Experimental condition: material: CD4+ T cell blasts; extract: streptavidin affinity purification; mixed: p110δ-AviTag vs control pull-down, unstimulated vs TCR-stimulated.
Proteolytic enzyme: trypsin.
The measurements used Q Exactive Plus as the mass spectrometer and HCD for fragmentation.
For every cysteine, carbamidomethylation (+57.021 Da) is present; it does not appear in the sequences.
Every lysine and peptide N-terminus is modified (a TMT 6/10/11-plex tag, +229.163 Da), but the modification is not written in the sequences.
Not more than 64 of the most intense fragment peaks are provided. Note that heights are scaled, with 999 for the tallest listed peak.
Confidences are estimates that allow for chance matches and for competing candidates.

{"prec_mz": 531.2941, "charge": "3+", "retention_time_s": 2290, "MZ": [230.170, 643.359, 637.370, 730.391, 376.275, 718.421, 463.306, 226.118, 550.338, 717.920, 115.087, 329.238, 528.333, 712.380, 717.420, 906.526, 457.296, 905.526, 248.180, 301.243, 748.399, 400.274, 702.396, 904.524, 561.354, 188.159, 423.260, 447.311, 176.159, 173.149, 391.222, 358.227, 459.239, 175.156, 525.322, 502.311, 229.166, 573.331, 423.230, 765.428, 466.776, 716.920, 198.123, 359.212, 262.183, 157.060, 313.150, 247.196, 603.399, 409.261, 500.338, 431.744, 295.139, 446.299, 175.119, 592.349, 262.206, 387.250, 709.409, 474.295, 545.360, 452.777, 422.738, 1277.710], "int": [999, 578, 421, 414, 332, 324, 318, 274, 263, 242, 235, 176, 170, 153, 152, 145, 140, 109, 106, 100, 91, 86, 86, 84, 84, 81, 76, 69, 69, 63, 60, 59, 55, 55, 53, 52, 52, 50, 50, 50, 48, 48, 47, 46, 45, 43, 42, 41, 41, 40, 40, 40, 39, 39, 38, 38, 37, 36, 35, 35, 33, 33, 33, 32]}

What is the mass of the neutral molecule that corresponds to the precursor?
In daltons, 1590.860, from (m/z − 1.00728) × 3.

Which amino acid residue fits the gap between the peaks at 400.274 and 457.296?
For a gap of 57.022, the match is glycine (G), with residue mass 57.021.

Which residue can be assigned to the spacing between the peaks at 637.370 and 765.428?
Taking the difference yields 128.058, in agreement with glutamine (Q), residue mass 128.059.

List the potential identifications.
VAGADSPQSSSK
Confidence: 0.99

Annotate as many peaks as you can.
m/z 230.170: tag ion
m/z 643.359: b5
m/z 637.370: y4
m/z 730.391: b6
m/z 376.275: y1
m/z 463.306: y2
m/z 226.118: internal PQ
m/z 550.338: y3
m/z 329.238: b1
m/z 528.333: b4
m/z 712.380: b6-18
m/z 457.296: b3
m/z 301.243: a1
m/z 748.399: y5-17
m/z 400.274: b2
m/z 702.396: a6
m/z 423.230: y6-17^2
m/z 765.428: y5
m/z 198.123: internal PQ-28
m/z 313.150: internal SPQ
m/z 500.338: a4
m/z 431.744: y6^2
m/z 295.139: internal SPQ-18
m/z 422.738: y6-18^2

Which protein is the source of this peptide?
Isoleucine--tRNA ligase, mitochondrial (Iars2, Q8BIJ6), residues 45 to 56.